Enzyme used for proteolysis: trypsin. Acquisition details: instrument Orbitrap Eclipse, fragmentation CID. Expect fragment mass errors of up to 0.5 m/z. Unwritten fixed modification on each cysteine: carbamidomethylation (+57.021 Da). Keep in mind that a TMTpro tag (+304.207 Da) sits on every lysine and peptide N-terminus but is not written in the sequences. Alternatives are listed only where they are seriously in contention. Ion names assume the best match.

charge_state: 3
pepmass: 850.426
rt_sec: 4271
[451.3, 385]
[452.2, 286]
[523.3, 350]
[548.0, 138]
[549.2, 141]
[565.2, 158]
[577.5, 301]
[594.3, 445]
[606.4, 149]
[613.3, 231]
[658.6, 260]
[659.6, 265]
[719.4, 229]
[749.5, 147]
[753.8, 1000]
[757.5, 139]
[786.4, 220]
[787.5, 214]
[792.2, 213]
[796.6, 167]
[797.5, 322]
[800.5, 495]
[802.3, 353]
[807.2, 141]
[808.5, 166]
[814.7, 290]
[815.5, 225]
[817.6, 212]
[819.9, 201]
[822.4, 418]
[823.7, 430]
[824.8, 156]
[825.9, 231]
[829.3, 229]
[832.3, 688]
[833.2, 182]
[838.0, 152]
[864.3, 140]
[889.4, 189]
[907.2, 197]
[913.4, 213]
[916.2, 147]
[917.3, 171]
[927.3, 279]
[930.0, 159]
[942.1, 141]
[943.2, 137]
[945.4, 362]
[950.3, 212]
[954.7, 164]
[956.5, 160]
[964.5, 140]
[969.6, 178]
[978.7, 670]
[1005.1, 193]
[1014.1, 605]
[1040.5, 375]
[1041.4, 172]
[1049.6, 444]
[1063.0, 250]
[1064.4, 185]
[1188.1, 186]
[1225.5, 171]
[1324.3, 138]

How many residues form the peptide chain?
Residue count: 21.

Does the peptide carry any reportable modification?
No.

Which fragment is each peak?
452.2 [y3+], 523.3 [y4+], 594.3 [y5+], 822.4 [y7+], 1064.4 [y9+], 757.5 [b4+], 1040.5 [b7+], 613.3 [b10++], 800.5 [b13++], 978.7 [b16++], 1014.1 [b17++], 1049.6 [b18++], 1188.1 [b20++], 969.6 [b16-H2O++], 1005.1 [b17-H2O++], 786.4 [a5+], 1041.4 [b7+ M+1]

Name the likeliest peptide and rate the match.
TYSTGLLGGAMENQDIAANYR
Confidence: secure, 99%

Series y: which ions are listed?
y3, y4, y5, y7 and y9.

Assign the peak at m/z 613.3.
mz=613.3; ion=b10++; description=the first 10 residues (TYSTGLLGGA), charge 2+